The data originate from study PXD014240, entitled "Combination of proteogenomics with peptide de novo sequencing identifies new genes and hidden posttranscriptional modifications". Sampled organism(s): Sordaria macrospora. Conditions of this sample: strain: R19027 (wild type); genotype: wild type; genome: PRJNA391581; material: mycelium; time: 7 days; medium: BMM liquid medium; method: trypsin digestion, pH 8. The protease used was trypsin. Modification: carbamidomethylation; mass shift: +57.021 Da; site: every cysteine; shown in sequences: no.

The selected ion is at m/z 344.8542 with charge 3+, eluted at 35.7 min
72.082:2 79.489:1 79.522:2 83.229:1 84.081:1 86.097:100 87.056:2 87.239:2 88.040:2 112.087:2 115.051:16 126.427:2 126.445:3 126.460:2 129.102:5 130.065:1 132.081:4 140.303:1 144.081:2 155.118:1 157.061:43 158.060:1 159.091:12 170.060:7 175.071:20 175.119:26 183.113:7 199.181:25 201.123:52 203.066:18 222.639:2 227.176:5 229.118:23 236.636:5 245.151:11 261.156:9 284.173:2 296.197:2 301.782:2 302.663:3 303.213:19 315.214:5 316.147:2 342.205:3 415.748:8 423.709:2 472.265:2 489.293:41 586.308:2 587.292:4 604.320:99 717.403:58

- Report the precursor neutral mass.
  Taking the proton mass 1.00728 off the m/z and then multiplying by 3 gives 1031.541 Da.

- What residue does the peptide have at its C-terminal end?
  R, arginine.

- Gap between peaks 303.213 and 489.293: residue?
  The separation is 186.080, consistent with tryptophan (W) at residue mass 186.079.

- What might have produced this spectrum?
  SDLLDWKR
Assignment confidence: 99%
Other contenders: nothing close

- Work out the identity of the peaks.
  {"175.119": "y(1)", "303.213": "y(2)", "489.293": "y(3)", "245.151": "y(3)++", "604.320": "y(4)", "302.663": "y(4)++", "717.403": "y(5)", "415.748": "y(6)++", "203.066": "b(2)", "316.147": "b(3)", "472.265": "y(3)-NH3", "236.636": "y(3)-NH3++", "586.308": "y(4)-H2O", "587.292": "y(4)-NH3", "175.071": "a(2)", "199.181": "internal-LL-CO", "201.123": "internal-DL-CO", "227.176": "internal-LL", "229.118": "internal-DL", "84.081": "K-NH3 immonium", "86.097": "L/I immonium", "88.040": "D immonium", "112.087": "R-NH3 immonium", "159.091": "W immonium"}

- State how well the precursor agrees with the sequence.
  The expected m/z is 344.8539, making the error +0.8 ppm.

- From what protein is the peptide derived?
  Glycogen [starch] synthase (SMACR_06646, A0A8S8ZZL8), residues 583 to 590.